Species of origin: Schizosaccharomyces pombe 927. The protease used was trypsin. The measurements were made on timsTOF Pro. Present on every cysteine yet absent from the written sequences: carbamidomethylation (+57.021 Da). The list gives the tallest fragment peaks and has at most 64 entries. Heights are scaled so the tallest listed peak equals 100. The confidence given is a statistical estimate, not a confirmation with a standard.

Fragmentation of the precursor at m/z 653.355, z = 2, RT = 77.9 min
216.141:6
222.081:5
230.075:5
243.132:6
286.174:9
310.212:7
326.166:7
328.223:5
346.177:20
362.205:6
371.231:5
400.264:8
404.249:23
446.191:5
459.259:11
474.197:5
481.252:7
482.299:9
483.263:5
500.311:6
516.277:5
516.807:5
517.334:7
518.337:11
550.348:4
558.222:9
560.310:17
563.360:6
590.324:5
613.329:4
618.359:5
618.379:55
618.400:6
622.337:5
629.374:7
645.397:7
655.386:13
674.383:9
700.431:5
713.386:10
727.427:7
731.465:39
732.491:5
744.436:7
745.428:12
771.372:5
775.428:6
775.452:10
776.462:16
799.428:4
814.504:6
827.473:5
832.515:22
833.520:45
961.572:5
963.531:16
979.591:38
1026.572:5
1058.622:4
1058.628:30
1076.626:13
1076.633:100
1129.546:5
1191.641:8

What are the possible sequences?
NDPFTLTIAVSK (0.99)

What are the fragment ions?
y10 = 1076.633 | y6 = 618.379 | y7 = 731.465 | y9 = 979.591 | y4 = 404.249 | y8 = 832.515 | internal-PFT = 346.177 | internal-PFTLT = 560.310 | internal-PFTL = 459.259 | b5-17 = 558.222 | internal-TIA = 286.174 | internal-LTI-18 = 310.212 | y5 = 517.334 | y5-17 = 500.311 | y8-18 = 814.504 | internal-FTL = 362.205 | b2 = 230.075 | internal-IAVS = 371.231 | b7-18 = 771.372 | internal-LTI = 328.223 | b4 = 474.197 | y9-18 = 961.572 | y10-18 = 1058.622

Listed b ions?
b2 and b4.

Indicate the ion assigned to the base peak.
What appears at m/z 1076.633 is y10, namely the last 10 residues (PFTLTIAVSK), charge 1+.

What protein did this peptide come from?
Glucosidase 2 subunit alpha (gls2, Q9US55), residues 807 to 818.